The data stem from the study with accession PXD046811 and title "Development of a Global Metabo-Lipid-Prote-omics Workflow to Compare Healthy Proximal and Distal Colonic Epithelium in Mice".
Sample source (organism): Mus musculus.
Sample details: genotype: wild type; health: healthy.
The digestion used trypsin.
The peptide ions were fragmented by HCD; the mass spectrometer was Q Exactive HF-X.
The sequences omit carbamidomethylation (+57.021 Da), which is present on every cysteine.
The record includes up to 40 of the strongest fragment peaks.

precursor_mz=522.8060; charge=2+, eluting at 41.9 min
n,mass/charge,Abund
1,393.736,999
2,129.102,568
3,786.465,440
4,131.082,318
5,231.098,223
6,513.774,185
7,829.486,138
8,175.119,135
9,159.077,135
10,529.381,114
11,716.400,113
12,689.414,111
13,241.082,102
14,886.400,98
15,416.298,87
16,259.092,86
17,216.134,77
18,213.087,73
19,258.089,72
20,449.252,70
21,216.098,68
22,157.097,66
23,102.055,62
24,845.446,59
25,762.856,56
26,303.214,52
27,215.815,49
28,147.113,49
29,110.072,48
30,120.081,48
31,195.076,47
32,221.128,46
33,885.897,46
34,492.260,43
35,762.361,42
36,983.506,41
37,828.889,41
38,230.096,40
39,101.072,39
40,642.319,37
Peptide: SKLEQQLAK, possible, 55%; EEIEKLRK, unlikely, 10%
More than one peptide fits the precursor and some of the fragments.
Explained peaks for the first candidate: imm Q 101.072; imm E 102.055; y1-H2O 129.102; y1 147.113; b2 216.134; y6 716.400; y7 829.486